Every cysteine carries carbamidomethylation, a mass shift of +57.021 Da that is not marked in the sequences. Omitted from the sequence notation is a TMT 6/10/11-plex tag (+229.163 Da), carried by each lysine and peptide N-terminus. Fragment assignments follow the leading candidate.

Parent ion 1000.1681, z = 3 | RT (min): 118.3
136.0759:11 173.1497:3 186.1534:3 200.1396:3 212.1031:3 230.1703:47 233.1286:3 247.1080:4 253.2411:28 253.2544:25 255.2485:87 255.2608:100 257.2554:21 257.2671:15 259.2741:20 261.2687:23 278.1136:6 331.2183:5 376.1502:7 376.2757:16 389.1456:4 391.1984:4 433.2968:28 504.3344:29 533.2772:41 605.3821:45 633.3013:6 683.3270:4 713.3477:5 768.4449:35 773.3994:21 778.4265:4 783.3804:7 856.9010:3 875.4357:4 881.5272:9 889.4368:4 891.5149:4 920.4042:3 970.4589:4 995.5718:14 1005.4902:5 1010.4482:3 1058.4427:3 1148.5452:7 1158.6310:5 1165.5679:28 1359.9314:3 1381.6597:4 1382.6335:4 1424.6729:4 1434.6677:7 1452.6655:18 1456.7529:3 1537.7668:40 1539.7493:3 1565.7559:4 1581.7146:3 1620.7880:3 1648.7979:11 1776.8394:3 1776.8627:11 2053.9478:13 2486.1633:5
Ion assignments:
y1 376.2757
y2 433.2968
y3 504.3344
y4 605.3821
y5 768.4449
y6 881.5272
y7 995.5718
y8 1158.6310
b1 331.2183
b3 533.2772
b8 1165.5679
b10^2 683.3270
b12 1565.7559
b12^2 783.3804
b13^2 856.9010
b5-NH3 773.3994
b8-NH3 1148.5452
b11-H2O 1434.6677
b13-CH4SO 1648.7979
b14-CH4SO 1776.8627
a12 1537.7668
int(PYD) 376.1502
int(YNL) 391.1984
immonium Y 136.0759
intact tag 230.1703
Potential peptides: {"TSDTRPYDAESIM(+15.99)QYNLYTAGK": "secure, 99%"}
Mods: oxidation on M13
Matched intensity: 49%
Bond coverage: 14 of 21
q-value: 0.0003
From protein: Metalloendopeptidase (MGAL_10B008861, A0A8B6E1G7)
Location: 39-60
Species: Mytilus galloprovincialis
Observed mass: 2997.482 Da
Order not fixed by the main ion series: S2-D3, T4-D8, A9-E10, S11-I12

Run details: This sample is of Mytilus galloprovincialis origin. Proteolysis was carried out with trypsin. Spectra were acquired on LTQ Orbitrap Elite.